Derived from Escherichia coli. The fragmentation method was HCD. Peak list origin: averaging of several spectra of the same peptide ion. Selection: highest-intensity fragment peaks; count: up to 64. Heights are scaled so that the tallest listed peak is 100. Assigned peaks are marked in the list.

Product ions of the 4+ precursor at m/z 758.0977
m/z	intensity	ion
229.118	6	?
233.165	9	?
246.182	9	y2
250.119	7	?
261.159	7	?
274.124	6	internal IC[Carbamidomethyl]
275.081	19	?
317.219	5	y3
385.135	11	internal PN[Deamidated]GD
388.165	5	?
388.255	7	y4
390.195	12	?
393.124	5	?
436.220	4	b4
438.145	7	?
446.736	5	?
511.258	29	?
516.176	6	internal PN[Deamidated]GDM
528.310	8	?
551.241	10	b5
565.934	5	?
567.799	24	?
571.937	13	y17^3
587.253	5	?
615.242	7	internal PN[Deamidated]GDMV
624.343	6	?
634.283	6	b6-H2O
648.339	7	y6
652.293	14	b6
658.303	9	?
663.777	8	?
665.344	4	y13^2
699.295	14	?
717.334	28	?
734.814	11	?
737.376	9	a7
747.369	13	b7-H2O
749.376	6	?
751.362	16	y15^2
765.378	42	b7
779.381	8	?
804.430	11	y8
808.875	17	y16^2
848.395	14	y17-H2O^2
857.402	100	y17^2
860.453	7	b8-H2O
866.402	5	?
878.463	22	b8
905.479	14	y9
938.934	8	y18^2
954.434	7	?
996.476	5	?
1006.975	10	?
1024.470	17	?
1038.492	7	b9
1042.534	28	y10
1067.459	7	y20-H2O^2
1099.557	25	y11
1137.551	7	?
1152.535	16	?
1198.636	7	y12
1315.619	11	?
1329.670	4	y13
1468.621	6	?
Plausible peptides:
- SGKYDTIIC[Carbamidomethyl]N[Deamidated]YPN[Deamidated]GDMVGHTGVMEAAVK: 99%
Calculated monoisotopic mass: 3028.3616 Da
Cleavages seen: 20 of 27
Order not fixed by the main ion series: S1-Y4, G14-D15, G21-V22, M23-E24, V27-K28